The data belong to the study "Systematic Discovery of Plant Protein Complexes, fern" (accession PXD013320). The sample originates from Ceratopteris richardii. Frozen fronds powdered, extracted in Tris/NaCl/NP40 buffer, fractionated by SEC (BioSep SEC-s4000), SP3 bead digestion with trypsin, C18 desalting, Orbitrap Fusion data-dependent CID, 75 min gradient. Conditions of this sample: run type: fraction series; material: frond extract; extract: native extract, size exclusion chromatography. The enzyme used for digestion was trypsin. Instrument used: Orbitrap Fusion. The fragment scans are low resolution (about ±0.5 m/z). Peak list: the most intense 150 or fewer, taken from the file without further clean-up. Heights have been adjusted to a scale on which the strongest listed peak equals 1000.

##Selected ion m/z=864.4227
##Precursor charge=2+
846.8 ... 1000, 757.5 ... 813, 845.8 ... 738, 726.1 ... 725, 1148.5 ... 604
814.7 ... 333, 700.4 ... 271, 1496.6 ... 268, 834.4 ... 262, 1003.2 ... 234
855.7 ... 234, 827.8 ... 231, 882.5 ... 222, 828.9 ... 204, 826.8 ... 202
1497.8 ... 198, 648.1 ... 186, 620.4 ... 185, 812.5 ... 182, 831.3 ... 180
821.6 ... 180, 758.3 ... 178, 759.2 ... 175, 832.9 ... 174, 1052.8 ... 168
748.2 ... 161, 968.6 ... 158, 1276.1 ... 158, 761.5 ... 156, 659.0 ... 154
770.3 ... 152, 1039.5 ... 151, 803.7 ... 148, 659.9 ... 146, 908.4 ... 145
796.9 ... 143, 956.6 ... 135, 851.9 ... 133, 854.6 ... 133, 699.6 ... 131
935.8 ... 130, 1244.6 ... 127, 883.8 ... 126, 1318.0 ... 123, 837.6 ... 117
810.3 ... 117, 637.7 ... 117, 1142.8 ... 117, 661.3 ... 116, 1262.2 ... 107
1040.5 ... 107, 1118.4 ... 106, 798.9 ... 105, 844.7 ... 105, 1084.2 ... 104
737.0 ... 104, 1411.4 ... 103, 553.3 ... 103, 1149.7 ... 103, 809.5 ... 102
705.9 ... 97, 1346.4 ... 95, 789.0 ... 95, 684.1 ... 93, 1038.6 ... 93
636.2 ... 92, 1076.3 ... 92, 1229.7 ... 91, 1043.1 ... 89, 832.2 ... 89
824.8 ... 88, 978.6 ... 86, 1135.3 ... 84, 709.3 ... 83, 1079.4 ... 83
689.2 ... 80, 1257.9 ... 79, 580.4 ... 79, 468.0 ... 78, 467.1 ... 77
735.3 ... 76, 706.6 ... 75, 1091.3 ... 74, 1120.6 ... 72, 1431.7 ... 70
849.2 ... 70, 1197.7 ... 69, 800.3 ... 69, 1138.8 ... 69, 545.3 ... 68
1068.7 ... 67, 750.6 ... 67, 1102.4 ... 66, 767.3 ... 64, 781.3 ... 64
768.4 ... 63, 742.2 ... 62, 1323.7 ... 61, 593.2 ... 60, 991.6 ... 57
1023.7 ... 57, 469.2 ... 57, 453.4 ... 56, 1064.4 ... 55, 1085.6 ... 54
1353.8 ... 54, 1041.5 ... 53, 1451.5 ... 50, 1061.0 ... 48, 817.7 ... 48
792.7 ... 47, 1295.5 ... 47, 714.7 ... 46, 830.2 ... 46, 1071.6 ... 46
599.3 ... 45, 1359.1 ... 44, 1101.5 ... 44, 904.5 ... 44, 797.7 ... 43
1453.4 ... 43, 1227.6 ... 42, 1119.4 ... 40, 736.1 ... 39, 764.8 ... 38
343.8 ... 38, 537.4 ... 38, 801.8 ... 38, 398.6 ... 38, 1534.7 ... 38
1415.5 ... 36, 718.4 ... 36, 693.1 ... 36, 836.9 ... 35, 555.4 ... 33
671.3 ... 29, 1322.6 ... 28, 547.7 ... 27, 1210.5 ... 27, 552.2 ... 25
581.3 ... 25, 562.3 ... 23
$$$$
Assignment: VDDHIGIAM(+15.99)AGLTADGR (confidence 99%)
Modified residues: oxidation on M9
Formula: C71H118N22O26S
Cleavages seen: 8 of 16
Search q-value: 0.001
Protein match: Proteasome subunit alpha type (KP509_06G076500, A0A8T2UHY3)
Protein positions: 66-82
Residues whose order the peaks leave open: D3-H4, G6-I7, M9-A10, G11-D15, G16-R17
What each peak is:
- b4, 467.1
- a5, 552.2
- b5-18, 562.3
- b5, 580.4
- b5 13C, 581.3
- y7-18, 671.3
- y7, 689.2
- y15^2+, 757.5
- y16^2+, 814.7
- b8, 821.6
- parent-18^2+, 855.7
- y10, 978.6
- b10, 1039.5
- b10 13C, 1040.5
- y12, 1148.5
- y12 13C, 1149.7
- y13-17, 1244.6
- b15, 1496.6
- b15 13C, 1497.8